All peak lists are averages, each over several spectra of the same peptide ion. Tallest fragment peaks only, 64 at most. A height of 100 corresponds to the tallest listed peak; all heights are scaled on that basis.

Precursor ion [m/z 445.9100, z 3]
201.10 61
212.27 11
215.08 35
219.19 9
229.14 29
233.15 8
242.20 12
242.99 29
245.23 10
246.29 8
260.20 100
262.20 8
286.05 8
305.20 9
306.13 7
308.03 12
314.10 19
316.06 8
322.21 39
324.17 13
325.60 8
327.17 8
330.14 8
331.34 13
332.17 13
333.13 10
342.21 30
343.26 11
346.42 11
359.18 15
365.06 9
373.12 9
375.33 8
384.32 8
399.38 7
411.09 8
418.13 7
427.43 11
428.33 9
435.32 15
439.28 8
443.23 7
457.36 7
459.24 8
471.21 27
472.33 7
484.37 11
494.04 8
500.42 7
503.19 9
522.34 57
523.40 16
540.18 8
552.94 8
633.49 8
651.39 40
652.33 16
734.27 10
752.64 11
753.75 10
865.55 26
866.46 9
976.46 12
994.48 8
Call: DLIELTESLFR (confidence 99%)
Modified residues: none | Formula: C60H98N14O20 | Share of listed intensity explained: 41% | Order not shown by the fragments: D1-L2, L5-T6, F10-R11
Peak labels: y2 +FR (322.21); y3 +L (435.32); y4 +S (522.34); y5 +E (651.39); y7 +LT (865.55); y8 +E (994.48); b2 +DL (229.14); b3 +I (342.21); b4 +E (471.21); y2-NH3 (305.20); b3-H2O (324.17); a2 (201.10); a4 (443.23); b4 M+1 (472.33); y4 M+1 (523.40); y5 M+1 (652.33); y7 M+1 (866.46)

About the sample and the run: Material from Escherichia coli was analysed. Method used for fragmentation: HCD. Expect fragment mass errors of up to 0.5 m/z.